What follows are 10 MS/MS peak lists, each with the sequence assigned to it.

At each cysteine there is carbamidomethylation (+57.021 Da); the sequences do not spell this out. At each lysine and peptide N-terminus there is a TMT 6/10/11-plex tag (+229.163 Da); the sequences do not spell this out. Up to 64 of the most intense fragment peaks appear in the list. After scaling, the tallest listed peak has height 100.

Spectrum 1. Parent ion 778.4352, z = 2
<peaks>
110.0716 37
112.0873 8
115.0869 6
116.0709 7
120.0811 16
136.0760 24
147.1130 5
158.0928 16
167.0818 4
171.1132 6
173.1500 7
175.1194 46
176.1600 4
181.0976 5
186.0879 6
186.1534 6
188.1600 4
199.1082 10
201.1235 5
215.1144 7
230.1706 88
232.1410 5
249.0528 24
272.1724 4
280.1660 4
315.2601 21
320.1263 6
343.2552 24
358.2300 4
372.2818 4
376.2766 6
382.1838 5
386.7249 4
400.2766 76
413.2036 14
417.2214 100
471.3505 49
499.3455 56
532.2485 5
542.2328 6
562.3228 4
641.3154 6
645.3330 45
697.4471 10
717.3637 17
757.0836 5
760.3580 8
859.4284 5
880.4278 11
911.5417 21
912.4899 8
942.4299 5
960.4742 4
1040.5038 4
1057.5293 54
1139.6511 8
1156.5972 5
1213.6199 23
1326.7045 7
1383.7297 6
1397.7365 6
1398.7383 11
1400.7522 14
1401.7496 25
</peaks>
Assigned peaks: 175.1194 [y1], 232.1410 [y2], 417.2214 [y4], 532.2485 [y5], 645.3330 [y6], 760.3580 [y7], 859.4284 [y8], 960.4742 [y9], 1057.5293 [y10], 1156.5972 [y11], 1213.6199 [y12], 343.2552 [b1], 400.2766 [b2], 499.3455 [b3], 697.4471 [b5], 911.5417 [b7], 1139.6511 [b9], 158.0928 [y1-NH3], 215.1144 [y2-NH3], 1040.5038 [y10-NH3], 315.2601 [a1], 372.2818 [a2], 471.3505 [a3], 171.1132 [int. PT-CO], 181.0976 [int. PT-H2O], 186.0879 [int. GQ], 199.1082 [int. PT], 201.1235 [int. TV], 413.2036 [int. PTVD], 641.3154 [int. PTVDLD], 112.0873 [imm. R-NH3], 230.1706 [cleaved tag]
Plausible peptides:
1. LGVPTVDLDGQGR 99%
Protein's organism: Drosophila melanogaster

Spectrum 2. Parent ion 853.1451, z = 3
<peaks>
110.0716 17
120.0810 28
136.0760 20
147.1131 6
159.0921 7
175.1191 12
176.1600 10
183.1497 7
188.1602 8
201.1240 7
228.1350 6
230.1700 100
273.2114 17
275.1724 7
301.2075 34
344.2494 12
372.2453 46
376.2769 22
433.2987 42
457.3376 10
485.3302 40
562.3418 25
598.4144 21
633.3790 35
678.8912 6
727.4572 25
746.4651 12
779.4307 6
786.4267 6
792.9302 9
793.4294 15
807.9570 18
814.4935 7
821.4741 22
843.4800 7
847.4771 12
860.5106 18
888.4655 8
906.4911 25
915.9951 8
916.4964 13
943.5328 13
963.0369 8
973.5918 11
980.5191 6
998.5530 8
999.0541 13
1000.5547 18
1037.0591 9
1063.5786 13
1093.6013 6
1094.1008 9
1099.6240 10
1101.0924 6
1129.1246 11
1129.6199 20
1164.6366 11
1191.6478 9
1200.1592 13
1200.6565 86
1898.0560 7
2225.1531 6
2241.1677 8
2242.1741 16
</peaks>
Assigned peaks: 376.2769 [y1], 433.2987 [y2], 562.3418 [y3], 633.3790 [y4], 746.4651 [y5], 860.5106 [y6], 973.5918 [y7], 807.9570 [y13 2+], 915.9951 [y15 2+], 980.5191 [y16 2+], 1037.0591 [y17 2+], 1093.6013 [y18 2+], 1129.1246 [y19 2+], 301.2075 [b1], 372.2453 [b2], 485.3302 [b3], 598.4144 [b4], 727.4572 [b5], 814.4935 [b6], 943.5328 [b7], 1000.5547 [b8], 1099.6240 [b9], 792.9302 [b13 2+], 906.4911 [b15 2+], 963.0369 [b16 2+], 998.5530 [b17 2+], 843.4800 [y6-NH3], 273.2114 [a1], 344.2494 [a2], 457.3376 [a3], 847.4771 [prec-NH3 3+], 228.1350 [int. IN], 230.1700 [cleaved tag], 793.4294 [b13 2+ iso1], 916.4964 [y15 2+ iso1], 999.0541 [b17 2+ iso1], 1094.1008 [y18 2+ iso1], 1129.6199 [y19 2+ iso1]
Plausible peptides:
1. AAILESEGVREAEINIAEGK 99%
Protein's organism: Drosophila melanogaster

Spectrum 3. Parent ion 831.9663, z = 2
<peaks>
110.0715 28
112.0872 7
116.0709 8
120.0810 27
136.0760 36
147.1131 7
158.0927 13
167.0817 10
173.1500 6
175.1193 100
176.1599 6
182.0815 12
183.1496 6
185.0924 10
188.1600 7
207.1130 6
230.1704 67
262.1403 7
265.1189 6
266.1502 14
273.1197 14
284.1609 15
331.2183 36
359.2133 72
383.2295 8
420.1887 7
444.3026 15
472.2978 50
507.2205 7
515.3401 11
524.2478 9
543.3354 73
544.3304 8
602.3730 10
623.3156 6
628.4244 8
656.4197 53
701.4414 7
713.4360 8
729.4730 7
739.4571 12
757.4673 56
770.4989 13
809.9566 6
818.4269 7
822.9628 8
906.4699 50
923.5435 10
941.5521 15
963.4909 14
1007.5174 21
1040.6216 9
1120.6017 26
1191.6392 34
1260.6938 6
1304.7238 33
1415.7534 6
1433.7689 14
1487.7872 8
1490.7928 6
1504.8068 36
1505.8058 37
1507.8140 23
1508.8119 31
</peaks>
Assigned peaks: 175.1193 [y1], 524.2478 [y4], 623.3156 [y5], 906.4699 [y8], 1007.5174 [y9], 1120.6017 [y10], 1191.6392 [y11], 1304.7238 [y12], 359.2133 [b1], 472.2978 [b2], 543.3354 [b3], 656.4197 [b4], 757.4673 [b5], 941.5521 [b7], 1040.6216 [b8], 158.0927 [y1-NH3], 273.1197 [y2-NH3], 420.1887 [y3-NH3], 507.2205 [y4-NH3], 739.4571 [b5-H2O], 923.5435 [b7-H2O], 331.2183 [a1], 444.3026 [a2], 515.3401 [a3], 628.4244 [a4], 729.4730 [a5], 822.9628 [prec-H2O 2+], 167.0817 [int. PS-H2O], 185.0924 [int. PS], 266.1502 [int. PSV-H2O], 284.1609 [int. PSV], 383.2295 [int. ALTP], 112.0872 [imm. R-NH3], 120.0810 [imm. F], 230.1704 [cleaved tag]
Plausible peptides:
1. ELALTPSVVSFDR 99%
Protein's organism: Drosophila melanogaster

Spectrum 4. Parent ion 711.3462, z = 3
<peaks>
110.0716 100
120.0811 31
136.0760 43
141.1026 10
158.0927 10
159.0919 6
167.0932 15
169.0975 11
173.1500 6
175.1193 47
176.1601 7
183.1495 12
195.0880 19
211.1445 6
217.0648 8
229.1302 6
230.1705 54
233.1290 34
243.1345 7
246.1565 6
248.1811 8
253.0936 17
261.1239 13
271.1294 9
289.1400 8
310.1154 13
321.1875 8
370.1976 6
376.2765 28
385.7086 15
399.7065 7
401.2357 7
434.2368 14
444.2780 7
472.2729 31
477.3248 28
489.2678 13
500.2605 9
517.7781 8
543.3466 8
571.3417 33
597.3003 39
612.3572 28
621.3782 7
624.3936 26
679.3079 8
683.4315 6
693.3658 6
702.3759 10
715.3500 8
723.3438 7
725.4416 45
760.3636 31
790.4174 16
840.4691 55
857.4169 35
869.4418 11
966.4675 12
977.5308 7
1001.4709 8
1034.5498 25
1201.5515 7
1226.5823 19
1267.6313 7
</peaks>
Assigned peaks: 175.1193 [y1], 723.3438 [y6], 966.4675 [y9], 1226.5823 [y11], 401.2357 [b2], 472.2729 [b3], 571.3417 [b4], 158.0927 [y1-NH3], 261.1239 [y4-NH3 2+], 444.2780 [a3], 543.3466 [a4], 120.0811 [imm. F], 136.0760 [imm. Y], 230.1705 [cleaved tag]
Plausible peptides:
1. GNAVM(+15.99)STPYSGVNATFDR 90%

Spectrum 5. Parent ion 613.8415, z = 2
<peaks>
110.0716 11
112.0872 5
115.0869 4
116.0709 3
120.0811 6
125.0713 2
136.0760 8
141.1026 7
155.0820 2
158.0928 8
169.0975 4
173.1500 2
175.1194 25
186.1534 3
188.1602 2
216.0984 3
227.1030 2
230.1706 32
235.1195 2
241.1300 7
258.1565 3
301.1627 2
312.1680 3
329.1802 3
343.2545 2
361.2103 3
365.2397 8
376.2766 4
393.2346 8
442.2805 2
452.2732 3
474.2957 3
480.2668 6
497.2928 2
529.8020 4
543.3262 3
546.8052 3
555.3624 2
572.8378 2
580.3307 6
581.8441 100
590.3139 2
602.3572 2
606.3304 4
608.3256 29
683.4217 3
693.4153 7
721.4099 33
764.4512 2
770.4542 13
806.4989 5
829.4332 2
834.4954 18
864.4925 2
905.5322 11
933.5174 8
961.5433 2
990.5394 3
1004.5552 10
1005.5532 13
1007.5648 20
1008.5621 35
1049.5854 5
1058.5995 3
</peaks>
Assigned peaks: 175.1194 [y1], 393.2346 [b1], 480.2668 [b2], 608.3256 [b3], 721.4099 [b4], 834.4954 [b5], 905.5322 [b6], 158.0928 [y1-NH3], 258.1565 [y2-CH4SO], 442.2805 [y4-CH4SO], 555.3624 [y5-CH4SO], 683.4217 [y6-CH4SO], 770.4542 [y7-CH4SO], 590.3139 [b3-H2O], 365.2397 [a1], 452.2732 [a2], 580.3307 [a3], 693.4153 [a4], 806.4989 [a5], 581.8441 [prec-CH4SO 2+], 329.1802 [int. SQL], 112.0872 [imm. R-NH3], 136.0760 [imm. Y], 230.1706 [cleaved tag]
Plausible peptides:
1. YSQLLAM(+15.99)R 99%
Protein's organism: Drosophila melanogaster

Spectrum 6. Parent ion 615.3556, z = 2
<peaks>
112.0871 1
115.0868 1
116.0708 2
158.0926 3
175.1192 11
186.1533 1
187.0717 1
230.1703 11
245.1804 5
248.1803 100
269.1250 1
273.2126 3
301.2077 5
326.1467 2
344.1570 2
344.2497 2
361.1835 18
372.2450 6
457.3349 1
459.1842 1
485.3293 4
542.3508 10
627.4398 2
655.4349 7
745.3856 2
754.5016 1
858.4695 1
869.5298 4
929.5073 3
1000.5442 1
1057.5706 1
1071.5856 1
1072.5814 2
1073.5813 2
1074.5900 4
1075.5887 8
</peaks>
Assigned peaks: 175.1192 [y1], 361.1835 [y3], 745.3856 [y7], 858.4695 [y8], 929.5073 [y9], 301.2077 [b1], 372.2450 [b2], 485.3293 [b3], 542.3508 [b4], 655.4349 [b5], 754.5016 [b6], 869.5298 [b7], 158.0926 [y1-NH3], 344.1570 [y3-NH3], 459.1842 [y4-NH3], 273.2126 [a1], 344.2497 [a2], 457.3349 [a3], 627.4398 [a5], 112.0871 [imm. R-NH3], 230.1703 [cleaved tag]
Plausible peptides:
1. AAIGIVDGER 99%
Protein's organism: Drosophila melanogaster

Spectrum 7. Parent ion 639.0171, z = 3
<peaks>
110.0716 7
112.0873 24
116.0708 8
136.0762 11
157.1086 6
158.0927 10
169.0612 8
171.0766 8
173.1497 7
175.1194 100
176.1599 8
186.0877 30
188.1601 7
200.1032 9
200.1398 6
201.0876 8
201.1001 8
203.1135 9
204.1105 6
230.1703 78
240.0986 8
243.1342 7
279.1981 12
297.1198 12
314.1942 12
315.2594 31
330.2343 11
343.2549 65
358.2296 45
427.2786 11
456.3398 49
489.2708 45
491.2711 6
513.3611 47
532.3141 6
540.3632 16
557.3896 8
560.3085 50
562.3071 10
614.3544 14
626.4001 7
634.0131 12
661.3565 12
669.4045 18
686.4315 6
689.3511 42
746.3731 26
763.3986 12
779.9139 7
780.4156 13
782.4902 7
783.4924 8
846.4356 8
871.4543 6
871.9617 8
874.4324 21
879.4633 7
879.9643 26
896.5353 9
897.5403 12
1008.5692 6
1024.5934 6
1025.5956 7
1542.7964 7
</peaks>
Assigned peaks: 175.1194 [y1], 557.3896 [y4], 279.1981 [y4 2+], 686.4315 [y5], 358.2296 [b1], 489.2708 [b2], 560.3085 [b3], 689.3511 [b4], 746.3731 [b5], 874.4324 [b6], 157.1086 [y1-H2O], 158.0927 [y1-NH3], 314.1942 [y2-NH3], 427.2786 [y3-NH3], 540.3632 [y4-NH3], 669.4045 [y5-NH3], 782.4902 [y6-NH3], 896.5353 [y7-NH3], 1024.5934 [y8-NH3], 330.2343 [a1], 532.3141 [a3], 661.3565 [a4], 846.4356 [a6], 186.0877 [int. GQ], 201.0876 [int. AE], 243.1342 [int. LE], 112.0873 [imm. R-NH3], 230.1703 [cleaved tag], 1025.5956 [y8-NH3 iso1]
Plausible peptides:
1. QMAEGQQNLELIRR 99%
Protein's organism: Drosophila melanogaster

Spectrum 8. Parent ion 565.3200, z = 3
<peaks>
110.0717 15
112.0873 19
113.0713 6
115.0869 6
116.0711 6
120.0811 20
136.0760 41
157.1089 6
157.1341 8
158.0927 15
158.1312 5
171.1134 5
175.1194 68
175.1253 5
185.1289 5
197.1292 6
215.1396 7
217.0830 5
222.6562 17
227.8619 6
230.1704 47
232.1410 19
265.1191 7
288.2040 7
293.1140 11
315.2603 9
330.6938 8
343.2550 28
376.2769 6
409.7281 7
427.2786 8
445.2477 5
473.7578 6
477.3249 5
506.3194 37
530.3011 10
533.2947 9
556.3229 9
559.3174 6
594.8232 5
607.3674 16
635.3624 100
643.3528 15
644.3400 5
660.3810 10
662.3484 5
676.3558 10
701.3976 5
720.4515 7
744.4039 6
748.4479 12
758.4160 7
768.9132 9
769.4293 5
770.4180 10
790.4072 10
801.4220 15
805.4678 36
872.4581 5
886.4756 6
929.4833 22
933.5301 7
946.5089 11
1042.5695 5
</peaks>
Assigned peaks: 175.1194 [y1], 222.6562 [y3 2+], 660.3810 [y5], 330.6938 [y5 2+], 409.7281 [y7 2+], 445.2477 [y8 2+], 946.5089 [y9], 473.7578 [y9 2+], 530.3011 [y10 2+], 594.8232 [y11 2+], 676.3558 [y12 2+], 343.2550 [b1], 506.3194 [b2], 635.3624 [b3], 748.4479 [b4], 805.4678 [b5], 933.5301 [b7], 157.1089 [y1-H2O], 158.0927 [y1-NH3], 427.2786 [y3-NH3], 556.3229 [y4-NH3], 643.3528 [y5-NH3], 744.4039 [y6-NH3], 801.4220 [y7-NH3], 872.4581 [y8-NH3], 929.4833 [y9-NH3], 1042.5695 [y10-NH3], 315.2603 [a1], 607.3674 [a3], 720.4515 [a4], 559.3174 [prec-H2O 3+], 171.1134 [int. IG], 217.0830 [int. SE], 265.1191 [int. YE-CO], 293.1140 [int. YE], 112.0873 [imm. R-NH3], 136.0760 [imm. Y], 230.1704 [cleaved tag]
Plausible peptides:
1. LYEIGAGTSEIRR 99%
Protein's organism: Drosophila melanogaster

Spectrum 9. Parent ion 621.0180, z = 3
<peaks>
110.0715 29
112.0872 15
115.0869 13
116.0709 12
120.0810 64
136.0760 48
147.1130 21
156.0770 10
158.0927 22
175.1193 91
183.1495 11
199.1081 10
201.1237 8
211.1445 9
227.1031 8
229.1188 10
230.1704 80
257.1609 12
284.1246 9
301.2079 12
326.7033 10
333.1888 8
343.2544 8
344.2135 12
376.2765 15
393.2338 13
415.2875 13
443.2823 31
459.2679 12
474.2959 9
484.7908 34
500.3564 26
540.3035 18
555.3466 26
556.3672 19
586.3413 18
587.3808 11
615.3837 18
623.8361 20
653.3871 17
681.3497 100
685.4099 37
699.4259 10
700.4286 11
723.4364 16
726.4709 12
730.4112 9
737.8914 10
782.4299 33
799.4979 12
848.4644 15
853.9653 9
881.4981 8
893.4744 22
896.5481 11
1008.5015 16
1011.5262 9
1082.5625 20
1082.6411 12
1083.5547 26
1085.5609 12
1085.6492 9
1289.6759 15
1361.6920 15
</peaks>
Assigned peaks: 175.1193 [y1], 500.3564 [y4], 615.3837 [y5], 730.4112 [y6], 893.4744 [y7], 1008.5015 [y8], 1289.6759 [y11], 484.7908 [b7 2+], 623.8361 [b9 2+], 1361.6920 [b10], 681.3497 [b10 2+], 737.8914 [b11 2+], 158.0927 [y1-NH3], 257.1609 [y2-NH3], 555.3466 [b3-NH3], 326.7033 [b4-NH3 2+], 723.4364 [b5-NH3], 112.0872 [imm. R-NH3], 136.0760 [imm. Y], 230.1704 [cleaved tag]
Plausible peptides:
1. SVRPAIDYDDIIVR 99%
Protein's organism: Drosophila melanogaster

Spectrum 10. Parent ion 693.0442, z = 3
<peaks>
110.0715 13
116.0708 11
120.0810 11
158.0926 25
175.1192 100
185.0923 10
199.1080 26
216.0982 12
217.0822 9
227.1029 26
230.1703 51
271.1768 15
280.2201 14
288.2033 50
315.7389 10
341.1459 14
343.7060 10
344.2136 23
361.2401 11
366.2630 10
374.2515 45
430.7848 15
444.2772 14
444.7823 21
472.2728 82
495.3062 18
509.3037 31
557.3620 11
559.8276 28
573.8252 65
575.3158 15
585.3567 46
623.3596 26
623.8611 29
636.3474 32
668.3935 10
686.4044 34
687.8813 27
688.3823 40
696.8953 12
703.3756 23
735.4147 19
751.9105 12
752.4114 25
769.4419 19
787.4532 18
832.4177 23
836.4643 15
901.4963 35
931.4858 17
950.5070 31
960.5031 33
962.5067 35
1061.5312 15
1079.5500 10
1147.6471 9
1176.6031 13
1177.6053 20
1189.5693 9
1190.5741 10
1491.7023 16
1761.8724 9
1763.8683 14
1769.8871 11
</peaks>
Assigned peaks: 175.1192 [y1], 288.2033 [y2], 575.3158 [y5], 703.3756 [y6], 832.4177 [y7], 931.4858 [y8], 1189.5693 [y10], 444.7823 [b4 2+], 509.3037 [b5 2+], 573.8252 [b6 2+], 623.3596 [b7 2+], 687.8813 [b8 2+], 751.9105 [b9 2+], 158.0926 [y1-NH3], 271.1768 [y2-NH3], 230.1703 [cleaved tag], 623.8611 [b7 2+ iso1], 688.3823 [b8 2+ iso1], 1190.5741 [y10 iso1]
Plausible peptides:
1. KATEEEVEQASELR 99%
Protein's organism: Drosophila melanogaster

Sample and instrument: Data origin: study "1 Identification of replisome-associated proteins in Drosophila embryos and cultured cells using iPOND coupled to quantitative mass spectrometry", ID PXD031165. Sample origin: Drosophila melanogaster. Sample details: extract: iPOND streptavidin pull-down of EdU-labelled nascent chromatin; multiplexed conditions: EdU pulse and thymidine chase replicates. Cleaved with trypsin. Precursors were fragmented using HCD.